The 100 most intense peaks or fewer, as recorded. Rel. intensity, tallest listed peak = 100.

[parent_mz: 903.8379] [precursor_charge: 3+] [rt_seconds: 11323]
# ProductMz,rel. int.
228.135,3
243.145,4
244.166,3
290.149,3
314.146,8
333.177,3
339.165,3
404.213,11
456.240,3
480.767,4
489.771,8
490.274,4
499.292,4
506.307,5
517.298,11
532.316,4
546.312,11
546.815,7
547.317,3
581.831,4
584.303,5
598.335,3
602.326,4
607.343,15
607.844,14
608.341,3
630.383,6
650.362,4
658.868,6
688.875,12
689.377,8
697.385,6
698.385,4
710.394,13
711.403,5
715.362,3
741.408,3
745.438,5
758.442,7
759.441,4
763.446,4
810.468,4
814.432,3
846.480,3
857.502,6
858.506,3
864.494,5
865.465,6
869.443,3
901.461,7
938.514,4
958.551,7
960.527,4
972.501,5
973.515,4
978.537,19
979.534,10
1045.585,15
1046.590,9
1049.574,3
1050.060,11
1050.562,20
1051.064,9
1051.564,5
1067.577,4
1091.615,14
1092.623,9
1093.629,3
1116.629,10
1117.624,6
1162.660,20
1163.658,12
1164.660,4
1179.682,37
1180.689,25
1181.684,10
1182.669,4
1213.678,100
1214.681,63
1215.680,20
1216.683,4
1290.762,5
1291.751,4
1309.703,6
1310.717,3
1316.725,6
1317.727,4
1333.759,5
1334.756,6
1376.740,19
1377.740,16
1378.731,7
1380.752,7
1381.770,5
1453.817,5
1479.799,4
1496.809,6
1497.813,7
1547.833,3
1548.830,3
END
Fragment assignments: 404.213 [y4+], 517.298 [y5+], 630.383 [y6+], 758.442 [y7+], 857.502 [y8+], 958.551 [y9+], 1045.585 [y10+], 1116.629 [y11+], 1213.678 [y12+], 607.343 [y12++], 1376.740 [y13+], 688.875 [y13++], 1547.833 [y14+], 506.307 [b5+], 650.362 [b7+], 763.446 [b8+], 864.494 [b9+], 978.537 [b10+], 489.771 [b10++], 1091.615 [b11+], 546.312 [b11++], 1162.660 [b12+], 581.831 [b12++], 1333.759 [b13+], 1496.809 [b14+], 499.292 [y5-H2O+], 741.408 [y7-NH3+], 598.335 [y12-H2O++], 745.438 [b8-H2O+], 846.480 [b9-H2O+], 960.527 [b10-H2O+], 480.767 [b10-H2O++], 1316.725 [b13-NH3+], 658.868 [b13-NH3++], 1479.799 [b14-NH3+], 228.135 [int. NL], 243.145 [int. AK(+43.01)], 584.303 [int. PASTVQ], 490.274 [b10++ isotope], 546.815 [b11++ isotope], 547.317 [b11++ 2nd isotope], 607.844 [y12++ isotope], 608.341 [y12++ 2nd isotope], 689.377 [y13++ isotope], 759.441 [y7+ isotope], 858.506 [y8+ isotope], 979.534 [b10+ isotope], 1046.590 [y10+ isotope], 1092.623 [b11+ isotope], 1093.629 [b11+ 2nd isotope], 1117.624 [y11+ isotope], 1163.658 [b12+ isotope], 1164.660 [b12+ 2nd isotope], 1214.681 [y12+ isotope], 1215.680 [y12+ 2nd isotope], 1216.683 [y12+ 3rd isotope], 1317.727 [b13-NH3+ isotope], 1334.756 [b13+ isotope], 1377.740 [y13+ isotope], 1497.813 [b14+ isotope], 1548.830 [y14+ isotope]
Rank 1: LIAHAGSLTNLAK(+43.01)YPASTVQILGAEK
Confidence: secure
Mods: carbamylation on K13 | Molecular formula: C121H201N33O37 | Precursor mass error: +2.1 ppm | Matched intensity: 69% | Bond coverage: 17 of 25 | Neutral mass: 2708.492 Da | Residues whose order the peaks leave open: L1-A5, G6-S7, G23-K26

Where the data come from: This sample is of Homo sapiens origin. Sample conditions: strain: LoVo. Cleaved with trypsin. MS2 fragmentation method: HCD.